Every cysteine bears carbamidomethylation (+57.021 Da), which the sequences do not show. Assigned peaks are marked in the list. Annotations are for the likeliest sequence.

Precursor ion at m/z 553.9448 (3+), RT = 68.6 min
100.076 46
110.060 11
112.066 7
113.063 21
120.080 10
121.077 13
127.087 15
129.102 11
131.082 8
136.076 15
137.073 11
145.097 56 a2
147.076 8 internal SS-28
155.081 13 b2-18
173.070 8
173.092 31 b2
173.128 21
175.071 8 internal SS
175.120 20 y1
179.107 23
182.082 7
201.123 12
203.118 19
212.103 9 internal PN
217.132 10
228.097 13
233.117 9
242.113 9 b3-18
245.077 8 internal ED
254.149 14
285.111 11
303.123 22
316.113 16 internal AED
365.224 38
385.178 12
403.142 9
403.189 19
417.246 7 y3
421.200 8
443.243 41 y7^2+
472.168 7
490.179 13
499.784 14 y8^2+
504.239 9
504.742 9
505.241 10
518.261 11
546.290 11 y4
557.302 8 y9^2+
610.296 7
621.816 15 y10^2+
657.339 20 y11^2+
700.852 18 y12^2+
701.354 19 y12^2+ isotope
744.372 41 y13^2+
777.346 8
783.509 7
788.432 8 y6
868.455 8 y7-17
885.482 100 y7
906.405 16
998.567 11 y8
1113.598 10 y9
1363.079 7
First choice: ATSSAEDIPNKELER, very strong
Mods: none; Molecular formula: C68H114N20O28; Theoretical neutral mass: 1658.8111 Da; Mass error: +0.9 ppm; Explained intensity: 49%; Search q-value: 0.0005; From protein: Uncharacterized protein (LOC112295030, A0A2K1J055); Species: Physcomitrium patens; Observed mass: 1658.813 Da; Residues the ladder does not order: A1-T2, N10-K11, L13-E14

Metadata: Material from Physcomitrium patens was analysed. Sample details: material: protonema; treatment: low light; mixed genotypes: wild type background (plastid roGFP2 sensor line) and gr1 knockout. The digesting enzyme was trypsin. The fragmentation method was HCD, and the measurements were made on Q Exactive.